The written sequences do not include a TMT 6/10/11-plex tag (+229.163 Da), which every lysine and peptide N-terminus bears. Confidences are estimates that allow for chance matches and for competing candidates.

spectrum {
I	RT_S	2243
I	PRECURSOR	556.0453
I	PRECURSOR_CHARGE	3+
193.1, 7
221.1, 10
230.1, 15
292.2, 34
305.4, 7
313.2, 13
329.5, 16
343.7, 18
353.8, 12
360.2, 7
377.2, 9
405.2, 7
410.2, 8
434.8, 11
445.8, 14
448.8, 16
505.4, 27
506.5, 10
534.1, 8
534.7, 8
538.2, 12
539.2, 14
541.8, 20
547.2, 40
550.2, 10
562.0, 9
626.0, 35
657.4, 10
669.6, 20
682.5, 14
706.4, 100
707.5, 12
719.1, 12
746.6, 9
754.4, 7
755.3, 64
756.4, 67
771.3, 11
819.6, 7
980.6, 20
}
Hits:
1. VKPLLLQLQR | 99%
Chemical formula: C72[13C]8H142N18[15N]2O17 | Monoisotopic mass: 1665.1071 Da | Mass error: +4.2 ppm | Share of listed intensity explained: 27% | Cleavages seen: 8 of 9 | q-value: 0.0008 | Organism: Homo sapiens | Neutral mass: 1665.114 Da
Fragment matches: 657.4 y5, 329.5 y5^2, 980.6 y8, 669.6 y9^2, 343.7 b2^2, 448.8 b4^2, 505.4 b5^2, 562.0 b6^2, 626.0 b7^2, 682.5 b8^2, 746.6 b9^2, 550.2 parent-18^3

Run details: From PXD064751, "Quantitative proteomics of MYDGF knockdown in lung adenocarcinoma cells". The origin of the sample is Homo sapiens. Proteolysis was carried out with trypsin. The measurements used Orbitrap Fusion Lumos as the mass spectrometer and CID for fragmentation. Fragment masses are of low resolution, good to about 0.5 m/z.